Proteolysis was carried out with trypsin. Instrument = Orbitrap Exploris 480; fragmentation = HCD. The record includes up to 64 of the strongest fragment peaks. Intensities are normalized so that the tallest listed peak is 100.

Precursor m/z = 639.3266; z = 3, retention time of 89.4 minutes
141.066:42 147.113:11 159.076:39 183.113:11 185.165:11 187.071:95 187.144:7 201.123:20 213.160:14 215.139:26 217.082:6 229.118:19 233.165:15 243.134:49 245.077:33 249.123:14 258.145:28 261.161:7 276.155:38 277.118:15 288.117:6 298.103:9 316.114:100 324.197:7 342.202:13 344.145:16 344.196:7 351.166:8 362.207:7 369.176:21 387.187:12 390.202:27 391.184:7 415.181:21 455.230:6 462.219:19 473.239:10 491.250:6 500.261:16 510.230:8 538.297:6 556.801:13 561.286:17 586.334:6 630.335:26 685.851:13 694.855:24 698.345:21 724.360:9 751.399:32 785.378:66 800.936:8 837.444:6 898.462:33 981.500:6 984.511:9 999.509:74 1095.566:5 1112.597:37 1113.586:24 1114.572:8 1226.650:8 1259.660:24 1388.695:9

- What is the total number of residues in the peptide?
  Peptide length = 17 residues.

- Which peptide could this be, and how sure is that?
  ADEVLEFLTISHVADEK 0.99

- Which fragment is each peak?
  147.113 (y1+), 276.155 (y2+), 391.184 (y3+), 462.219 (y4+), 561.286 (y5+), 698.345 (y6+), 785.378 (y7+), 898.462 (y8+), 999.509 (y9+), 500.261 (y9++), 1112.597 (y10+), 556.801 (y10++), 1259.660 (y11+), 630.335 (y11++), 1388.695 (y12+), 694.855 (y12++), 751.399 (y13++), 800.936 (y14++), 187.071 (b2+), 316.114 (b3+), 415.181 (b4+), 258.145 (y2-H2O+), 981.500 (y9-H2O+), 491.250 (y9-H2O++), 1095.566 (y10-NH3+), 685.851 (y12-H2O++), 298.103 (b3-H2O+), 1113.586 (b10-H2O+), 159.076 (a2+), 288.117 (a3+), 387.187 (a4+), 183.113 (int IS-H2O), 185.165 (int VL-CO), 187.144 (int LT-CO), 201.123 (int IS), 213.160 (int VL), 215.139 (int LT), 217.082 (int DE-CO), 229.118 (int EV), 233.165 (int FL-CO), 243.134 (int LE), 245.077 (int DE), 249.123 (int EF-CO), 261.161 (int FL), 277.118 (int EF), 342.202 (int EVL), 344.145 (int DEV), 344.196 (int FLT-H2O), 362.207 (int FLT), 390.202 (int LEF)

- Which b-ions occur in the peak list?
  b2, b3 and b4.

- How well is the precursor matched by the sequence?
  Compared with the calculated m/z (639.3264), the error amounts to +0.3 ppm.

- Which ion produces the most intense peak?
  Identity of m/z 316.114: b3+ - the first 3 residues (ADE), charge 1+.